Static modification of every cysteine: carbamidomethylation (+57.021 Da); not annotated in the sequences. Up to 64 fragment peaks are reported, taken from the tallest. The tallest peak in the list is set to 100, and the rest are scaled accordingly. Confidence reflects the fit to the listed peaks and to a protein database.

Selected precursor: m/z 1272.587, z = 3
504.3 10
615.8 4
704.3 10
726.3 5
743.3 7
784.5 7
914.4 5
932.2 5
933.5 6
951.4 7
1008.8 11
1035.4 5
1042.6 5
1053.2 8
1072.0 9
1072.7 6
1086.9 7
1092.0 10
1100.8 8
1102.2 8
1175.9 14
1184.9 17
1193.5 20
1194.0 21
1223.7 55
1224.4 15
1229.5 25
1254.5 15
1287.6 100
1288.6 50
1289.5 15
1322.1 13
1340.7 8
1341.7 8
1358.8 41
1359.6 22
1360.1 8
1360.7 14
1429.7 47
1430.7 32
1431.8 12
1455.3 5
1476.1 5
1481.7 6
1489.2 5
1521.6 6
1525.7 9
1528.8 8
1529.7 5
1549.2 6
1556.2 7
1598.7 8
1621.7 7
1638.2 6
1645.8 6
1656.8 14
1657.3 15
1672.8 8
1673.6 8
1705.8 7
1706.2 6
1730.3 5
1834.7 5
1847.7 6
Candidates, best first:
- EQVKEEEQTAEELEQEQDN(deam)VAAPEEEVTVVEEK (confidence 50%)
- EQVKEEEQTAEELEQEQDNVAAPEEEVTVVEEK selected as M+1 (confidence 15%)
- EQVKEEEQTAEELEQEQ(deam)DNVAAPEEEVTVVEEK (confidence 10%)
- EQVKEEEQTAEELEQ(deam)EQDNVAAPEEEVTVVEEK (confidence 5%)
Peaks accounted for (top candidate):
504.3 10 y4
615.8 4 ?
704.3 10 y6
726.3 5 b6-NH3
743.3 7 b6
784.5 7 ?
914.4 5 ?
932.2 5 ?
933.5 6 ?
951.4 7 ?
1008.8 11 y18 2+
1035.4 5 ?
1042.6 5 ?
1053.2 8 ?
1072.0 9 ?
1072.7 6 y19 2+
1086.9 7 b18 2+
1092.0 10 ?
1100.8 8 ?
1102.2 8 ?
1175.9 14 ?
1184.9 17 ?
1193.5 20 y21 2+
1194.0 21 ?
1223.7 55 y32-H2O 3+
1224.4 15 ?
1229.5 25 b21 2+
1254.5 15 ?
1287.6 100 y11
1288.6 50 y11 isotope
1289.5 15 ?
1322.1 13 ?
1340.7 8 y12-H2O
1341.7 8 y12-NH3
1358.8 41 y12
1359.6 22 y12 isotope
1360.1 8 ?
1360.7 14 ?
1429.7 47 y13
1430.7 32 ?
1431.8 12 ?
1455.3 5 ?
1476.1 5 ?
1481.7 6 ?
1489.2 5 ?
1521.6 6 ?
1525.7 9 b13-H2O
1528.8 8 y14
1529.7 5 y14 isotope
1549.2 6 ?
1556.2 7 ?
1598.7 8 ?
1621.7 7 ?
1638.2 6 ?
1645.8 6 ?
1656.8 14 b29 2+
1657.3 15 ?
1672.8 8 b14
1673.6 8 ?
1705.8 7 ?
1706.2 6 b30 2+
1730.3 5 y30 2+
1834.7 5 ?
1847.7 6 ?

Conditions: Material from Saccharomyces cerevisiae was analysed. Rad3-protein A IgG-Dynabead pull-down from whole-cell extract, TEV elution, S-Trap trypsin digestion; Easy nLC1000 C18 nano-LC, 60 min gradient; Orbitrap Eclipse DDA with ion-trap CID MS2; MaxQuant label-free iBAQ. Digested with trypsin. The data come from Orbitrap Eclipse. Fragment masses are of low resolution, good to about 0.5 m/z.